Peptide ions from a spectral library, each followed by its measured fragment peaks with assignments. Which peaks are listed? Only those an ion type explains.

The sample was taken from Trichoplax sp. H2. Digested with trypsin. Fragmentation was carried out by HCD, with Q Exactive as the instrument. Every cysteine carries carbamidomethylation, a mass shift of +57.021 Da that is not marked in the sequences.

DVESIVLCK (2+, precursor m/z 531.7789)
84.045/7 imm E-H2O
84.081/11 imm K-NH3
86.097/100 imm L/I
88.040/2 a1
102.055/8 imm E
129.102/17 y1-H2O
130.086/6 y1-NH3
133.043/5 imm C(cam)
147.113/12 y1
187.107/58 a2
215.102/18 b2
289.133/2 y2-H2O
290.117/1 y2-NH3
307.142/12 y2
344.146/2 b3
413.168/2 b4-H2O
420.227/8 y3
519.299/8 y4
632.384/2 y5
719.407/4 y6
848.453/9 y7
Chance of being right: 0.99

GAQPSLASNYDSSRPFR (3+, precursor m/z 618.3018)
129.066/18 b2
136.076/22 imm Y
158.092/3 y1-NH3
175.119/22 y1
257.124/8 b3
280.165/3 PSL-H2O internal
298.175/2 PSL internal
375.205/9 y6²⁺
419.240/4 y3
532.930/2 y14³⁺
533.264/2 y14³⁺ isotope
614.785/13 y10²⁺
650.307/18 y11²⁺
706.847/11 y12²⁺
749.406/8 y6
750.363/20 y13²⁺
790.382/11 y14-NH3²⁺
798.891/100 y14²⁺
Chance of being right: 0.99

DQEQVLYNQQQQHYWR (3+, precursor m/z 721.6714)
175.118/62 y1
226.083/17 b2-H2O
227.066/71 b2-NH3
244.092/100 b2
339.164/24 EQV-H2O internal
357.174/14 EQV internal
361.193/30 y2
373.136/30 b3
501.193/21 b4
524.263/27 y3
644.305/44 y9²⁺
661.320/52 y4
725.835/58 y10²⁺
782.378/57 y11²⁺
887.430/16 y13-NH3²⁺
917.431/24 y6
1045.506/20 y7
1287.593/58 y9
Chance of being right: 0.99